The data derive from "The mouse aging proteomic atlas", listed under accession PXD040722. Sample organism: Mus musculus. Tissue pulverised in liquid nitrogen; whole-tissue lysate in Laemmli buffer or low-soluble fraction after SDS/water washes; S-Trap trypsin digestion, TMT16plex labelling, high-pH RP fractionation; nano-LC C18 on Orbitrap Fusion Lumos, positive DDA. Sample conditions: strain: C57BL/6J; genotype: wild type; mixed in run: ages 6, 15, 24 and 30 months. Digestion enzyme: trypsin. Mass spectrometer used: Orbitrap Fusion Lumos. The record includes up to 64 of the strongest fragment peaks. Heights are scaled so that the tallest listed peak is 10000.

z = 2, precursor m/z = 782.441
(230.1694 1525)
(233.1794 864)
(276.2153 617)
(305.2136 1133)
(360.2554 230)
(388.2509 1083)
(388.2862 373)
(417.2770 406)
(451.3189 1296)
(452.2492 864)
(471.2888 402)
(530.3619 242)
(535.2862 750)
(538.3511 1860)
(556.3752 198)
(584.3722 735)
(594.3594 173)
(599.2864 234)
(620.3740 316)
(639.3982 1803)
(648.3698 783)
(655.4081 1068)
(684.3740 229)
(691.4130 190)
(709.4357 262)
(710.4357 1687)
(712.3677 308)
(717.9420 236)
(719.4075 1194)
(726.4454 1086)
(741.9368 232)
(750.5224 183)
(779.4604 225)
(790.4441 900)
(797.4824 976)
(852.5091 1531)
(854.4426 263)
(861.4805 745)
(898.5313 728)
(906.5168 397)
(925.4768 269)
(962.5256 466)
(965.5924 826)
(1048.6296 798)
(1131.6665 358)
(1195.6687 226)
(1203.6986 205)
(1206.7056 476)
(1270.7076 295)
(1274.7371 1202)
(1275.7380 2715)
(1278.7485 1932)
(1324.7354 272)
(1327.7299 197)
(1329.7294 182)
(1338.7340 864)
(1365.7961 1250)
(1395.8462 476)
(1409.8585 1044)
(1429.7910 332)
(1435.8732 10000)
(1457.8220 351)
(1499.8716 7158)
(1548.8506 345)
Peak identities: 451.3189 y1 +K(+304.21), 538.3511 y2 +S, 639.3982 y3 +T, 710.4357 y4 +A, 852.5091 y6 +AA, 965.5924 y7 +L, 452.2492 b1 +(+304.21)-M(+15.99), 599.2864 b2 +M(+15.99), 712.3677 b3 +L, 854.4426 b5 +AA, 925.4768 b6 +A, 1048.6296 y8-CH4SO, 535.2862 b2-CH4SO, 648.3698 b3-CH4SO, 719.4075 b4-CH4SO, 790.4441 b5-CH4SO, 861.4805 b6-CH4SO, 962.5256 b7-CH4SO, 684.3740 a3, 305.2136 whole tag
Best match: (+304.21)-M(+15.99)M(+15.99)LAAATSK(+304.21)
Confidence: 99%
Modified residues: a TMTpro tag on the N-terminus, oxidation on M1, oxidation on M2 and a TMTpro tag on K9 | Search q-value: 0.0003 | Species: Mus musculus | Neutral mass: 1562.867 Da